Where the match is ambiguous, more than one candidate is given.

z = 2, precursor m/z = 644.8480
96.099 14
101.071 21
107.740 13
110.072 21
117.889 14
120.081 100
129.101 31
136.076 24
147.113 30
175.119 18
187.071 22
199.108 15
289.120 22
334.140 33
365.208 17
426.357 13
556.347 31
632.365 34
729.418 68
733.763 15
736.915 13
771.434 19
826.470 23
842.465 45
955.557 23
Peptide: DAFLAQSPQLAK
Match confidence: very high
Mods: none; Theoretical neutral mass: 1287.6823 Da; Precursor error: -0.7 ppm; Intensity explained: 52%; Bonds covered: 6 of 11; Protein's organism: Aspergillus brasiliensis; Measured neutral mass: 1287.681 Da
Peak annotations: immonium Q = 101.07 | immonium F = 120.08 | y1-H2O = 129.10 | y1 = 147.11 | b2 = 187.07 | b3 = 334.14 | y5 = 556.35 | y7 = 771.43 | y8 = 842.47 | y9 = 955.56

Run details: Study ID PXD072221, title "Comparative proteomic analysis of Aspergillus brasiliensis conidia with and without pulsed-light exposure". organism=Aspergillus brasiliensis CBS 101740. Sample details: strain: CBS 101740; material: conidia; treatment: pulsed light; dose: 1.24 J/cm2. Proteins were proteolysed with trypsin. The mass spectrometer used for acquisition was Q Exactive HF.